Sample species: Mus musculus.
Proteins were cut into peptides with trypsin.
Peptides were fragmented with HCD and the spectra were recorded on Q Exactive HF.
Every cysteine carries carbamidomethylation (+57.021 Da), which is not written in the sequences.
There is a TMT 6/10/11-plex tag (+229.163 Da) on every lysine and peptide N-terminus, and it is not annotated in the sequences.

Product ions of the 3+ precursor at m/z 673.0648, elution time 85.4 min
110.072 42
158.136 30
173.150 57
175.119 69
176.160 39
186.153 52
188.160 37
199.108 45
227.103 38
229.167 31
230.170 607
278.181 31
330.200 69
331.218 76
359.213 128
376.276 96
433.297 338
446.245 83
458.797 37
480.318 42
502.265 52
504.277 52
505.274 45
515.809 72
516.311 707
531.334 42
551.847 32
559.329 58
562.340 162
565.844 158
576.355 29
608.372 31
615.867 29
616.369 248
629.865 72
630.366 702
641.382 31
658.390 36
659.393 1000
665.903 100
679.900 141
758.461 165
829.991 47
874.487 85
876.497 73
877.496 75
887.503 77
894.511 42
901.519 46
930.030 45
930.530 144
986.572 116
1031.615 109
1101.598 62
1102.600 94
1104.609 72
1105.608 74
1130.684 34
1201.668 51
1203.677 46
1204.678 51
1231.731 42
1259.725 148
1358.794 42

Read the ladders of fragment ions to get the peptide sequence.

A neutral mass of 2016.173 Da follows from the precursor at m/z 673.0648 with charge 3+.

In the y series, reading runs from the C-terminus and begins at water plus a proton (19.018):
y1 376.276: +357.258 = K(+229.16)
y2 433.297: +57.021 = G
y3 562.340: +129.043 = E
y4 659.393: +97.053 = P
y5 758.461: +99.068 = V
y6 887.503: +129.042 = E
y7 986.572: +99.069 = V
y8 1101.598: +115.026 = D
Step from the final y ion to the whole peptide (MH+): 915.58 = a gap that this step does not resolve

Stepping through the b ions from the N-terminus, beginning from a proton (1.007):
b1 359.213: +358.206 = E with the terminal +229.16
b2 446.245: +87.032 = S
b3 559.329: +113.084 = L/I
b5 1031.615: +472.286 = a gap that may be D + K(+229.16) (this step gives no order)
b6 1130.684: +99.069 = V
b7 1259.725: +129.041 = E
b8 1358.794: +99.069 = V

Across the two ladders, b 559.329 to the complement of y 1101.598: 357.26 = K(+229.16)

This spectrum was matched to ESLKDVEVPEGK, which has a computed mass of 2016.171 Da. Caveat: nothing in these steps tells L from I.

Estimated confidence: 99%
Interpreted peaks:
m/z 376.276: y1 +K
m/z 433.297: y2 +G
m/z 562.340: y3 +E
m/z 659.393: y4 +P
m/z 330.200: y4++
m/z 758.461: y5 +V
m/z 887.503: y6 +E
m/z 986.572: y7 +V
m/z 1101.598: y8 +D
m/z 829.991: y11++ +SLK
m/z 359.213: b1 +E
m/z 446.245: b2 +S
m/z 559.329: b3 +L
m/z 458.797: b4++ +K
m/z 1031.615: b5 +D
m/z 516.311: b5++
m/z 1130.684: b6 +V
m/z 565.844: b6++
m/z 1259.725: b7 +E
m/z 630.366: b7++
m/z 1358.794: b8 +V
m/z 679.900: b8++
m/z 641.382: y4-H2O
m/z 331.218: a1
m/z 531.334: a3
m/z 1231.731: a7
m/z 199.108: int. PE-CO
m/z 227.103: int. PE
m/z 230.170: cleaved tag